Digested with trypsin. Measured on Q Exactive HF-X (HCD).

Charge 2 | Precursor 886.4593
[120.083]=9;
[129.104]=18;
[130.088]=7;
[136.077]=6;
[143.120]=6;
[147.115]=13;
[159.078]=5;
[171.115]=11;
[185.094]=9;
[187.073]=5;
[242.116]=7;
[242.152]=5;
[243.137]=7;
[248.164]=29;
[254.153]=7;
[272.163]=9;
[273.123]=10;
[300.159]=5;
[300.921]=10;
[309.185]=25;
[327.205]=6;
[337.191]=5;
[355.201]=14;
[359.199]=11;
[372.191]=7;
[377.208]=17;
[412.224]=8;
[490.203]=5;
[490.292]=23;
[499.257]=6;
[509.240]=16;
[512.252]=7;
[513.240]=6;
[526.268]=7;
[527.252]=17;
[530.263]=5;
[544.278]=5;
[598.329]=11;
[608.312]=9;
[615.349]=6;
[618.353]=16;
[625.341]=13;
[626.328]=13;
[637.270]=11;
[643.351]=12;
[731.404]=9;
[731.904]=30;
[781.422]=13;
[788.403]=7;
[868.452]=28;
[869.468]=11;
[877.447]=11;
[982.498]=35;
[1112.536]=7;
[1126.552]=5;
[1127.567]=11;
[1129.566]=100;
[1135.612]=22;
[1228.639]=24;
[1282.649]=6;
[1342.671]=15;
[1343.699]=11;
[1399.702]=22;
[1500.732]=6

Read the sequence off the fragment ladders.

Precursor m/z 886.4593, charge 2+, neutral mass 1770.904 Da.

y series, C-terminal residue first, counted from water plus a proton (19.018):
y1 147.115: +128.097 = K
y2 248.164: +101.049 = T
y3 377.208: +129.044 = E
y4 490.292: +113.084 = L/I
y5 618.353: +128.061 = Q
y6 781.422: +163.069 = Y
y7 868.452: +87.030 = S
y8 982.498: +114.046 = N
y9 1129.566: +147.068 = F
y10 1228.639: +99.073 = V
y11 1342.671: +114.032 = N
y12 1399.702: +57.031 = G
MH+ exceeds the last y ion by 372.21, corresponding to residues not identified by this step

b-ion ladder, read starting at the N-terminus, from a single proton (1.007):
b2 171.115: +170.108 = a gap, perhaps A + V, or G + L/I
b3 272.163: +101.048 = T
b? 544.278: +272.115 = residues not identified by this step
b? 643.351: +99.073 = V

From b 272.163, y 1399.702 and the neutral mass: 101.05 = T

These steps get as far as <gap 170.108>TTGNVFNSYQLETK, leaving the gaps open. L is written for L/I.

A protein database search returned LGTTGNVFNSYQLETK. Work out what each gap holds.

LG accounts for the 170.108 gap (calc. 170.106).
Its calculated mass is 1770.879 Da, and the precursor gives 1770.904.

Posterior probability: 99%
Annotated peaks: {"y9": 1129.566, "y8": 982.498, "y2": 248.164, "y7": 868.452, "y10": 1228.639, "y4": 490.292, "y12": 1399.702, "y1-H2O": 129.104, "b6-NH3": 527.252, "y3": 377.208, "y5": 618.353, "y11": 1342.671, "b4-H2O": 355.201, "y1": 147.115, "b7-NH3": 626.328, "y6": 781.422, "b7-H2O": 625.341, "b7": 643.351, "b2": 171.115, "prec-H2O++": 877.447, "y3-H2O": 359.199, "int(TGN)": 273.123, "b3": 272.163, "imm(F)": 120.083, "b5-H2O": 412.224, "b3-H2O": 254.153, "y1-NH3": 130.088, "int(LE)": 243.137, "int(TGNV)": 372.191, "y9-NH3": 1112.536, "b6-H2O": 526.268, "a2": 143.120, "imm(Y)": 136.077, "a7": 615.349, "b6": 544.278, "int(QL)": 242.152, "int(GT)": 159.078}